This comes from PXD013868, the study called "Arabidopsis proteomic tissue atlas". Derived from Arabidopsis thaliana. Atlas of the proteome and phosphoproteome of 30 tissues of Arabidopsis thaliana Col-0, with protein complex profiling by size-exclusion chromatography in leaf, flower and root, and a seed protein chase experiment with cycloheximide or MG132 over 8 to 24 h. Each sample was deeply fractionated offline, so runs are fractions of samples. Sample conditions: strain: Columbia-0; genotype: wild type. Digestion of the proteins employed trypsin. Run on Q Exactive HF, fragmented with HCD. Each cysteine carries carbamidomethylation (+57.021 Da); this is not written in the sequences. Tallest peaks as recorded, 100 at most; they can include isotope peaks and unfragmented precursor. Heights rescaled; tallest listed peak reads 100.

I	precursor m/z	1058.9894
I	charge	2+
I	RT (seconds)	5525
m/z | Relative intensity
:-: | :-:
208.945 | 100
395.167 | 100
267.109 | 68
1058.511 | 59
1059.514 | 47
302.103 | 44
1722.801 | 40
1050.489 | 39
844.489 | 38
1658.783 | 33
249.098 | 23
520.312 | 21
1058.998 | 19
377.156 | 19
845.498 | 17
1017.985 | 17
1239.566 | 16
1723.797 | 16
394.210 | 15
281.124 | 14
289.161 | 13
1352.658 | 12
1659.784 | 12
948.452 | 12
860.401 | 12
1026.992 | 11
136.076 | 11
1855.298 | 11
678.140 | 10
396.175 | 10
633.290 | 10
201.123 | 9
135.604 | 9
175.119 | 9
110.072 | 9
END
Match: EHQPCIIFM(+15.99)DEIDAIGGR
Reliability: 0.90
Chemical formula: C90H141N25O30S2
Error: -3.5 ppm
Bond coverage: 6 of 17
Residues whose order the peaks leave open: E1-H2, P4-I6, F8-I15
Explained peaks:
395.167  b3
267.109  b2
1050.489  prec-NH3++
249.098  b2-H2O
1058.998  prec++
377.156  b3-H2O
1239.566  y11
289.161  y3
1352.658  y12
860.401  b7-H2O
1026.992  prec-CH4SO++
175.119  y1
110.072  immonium H